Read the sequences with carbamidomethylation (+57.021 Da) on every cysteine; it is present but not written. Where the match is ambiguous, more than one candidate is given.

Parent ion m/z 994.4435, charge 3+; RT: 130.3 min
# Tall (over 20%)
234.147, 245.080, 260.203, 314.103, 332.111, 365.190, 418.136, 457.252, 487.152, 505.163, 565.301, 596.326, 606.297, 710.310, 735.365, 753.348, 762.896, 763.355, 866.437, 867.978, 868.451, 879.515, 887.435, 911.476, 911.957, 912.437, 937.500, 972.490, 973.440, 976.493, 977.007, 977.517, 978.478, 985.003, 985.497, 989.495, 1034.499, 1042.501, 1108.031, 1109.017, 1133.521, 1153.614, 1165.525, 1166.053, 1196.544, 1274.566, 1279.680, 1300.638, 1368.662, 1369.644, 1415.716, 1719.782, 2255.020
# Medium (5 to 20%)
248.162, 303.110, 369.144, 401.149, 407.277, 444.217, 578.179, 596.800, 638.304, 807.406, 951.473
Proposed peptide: (+42.01)-MEDSM(+15.99)DMDM(+15.99)SPLRPQNYLFGCELK
ID confidence: favoured, 70%
Next best: (+42.01)-MEDSM(+15.99)DM(+15.99)DMSPLRPQNYLFGCELK - outside chance, 20%
Positional isomers that this scan does not fully resolve.
Species: Homo sapiens
Ions assigned, taking the likeliest candidate:
260.203  y_2
332.111  internal EDS
418.136  b_3
487.152  b_4-H2O
505.163  b_4
606.297  y_5
735.365  y_6-H2O
753.348  y_6
762.896  y_12 2+
866.437  y_7
911.476  y_15 2+
976.493  y_16-NH3 2+
985.003  y_16 2+
985.497  y_16 2+ iso1
1042.501  y_17 2+
1108.031  y_18 2+
1165.525  y_19 2+
1368.662  y_11

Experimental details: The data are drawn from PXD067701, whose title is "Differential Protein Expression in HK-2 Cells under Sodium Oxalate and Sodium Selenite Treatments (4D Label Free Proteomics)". Taxonomy: Homo sapiens. Proteins were subjected to digestion with trypsin. Acquisition details: instrument Q Exactive, fragmentation HCD.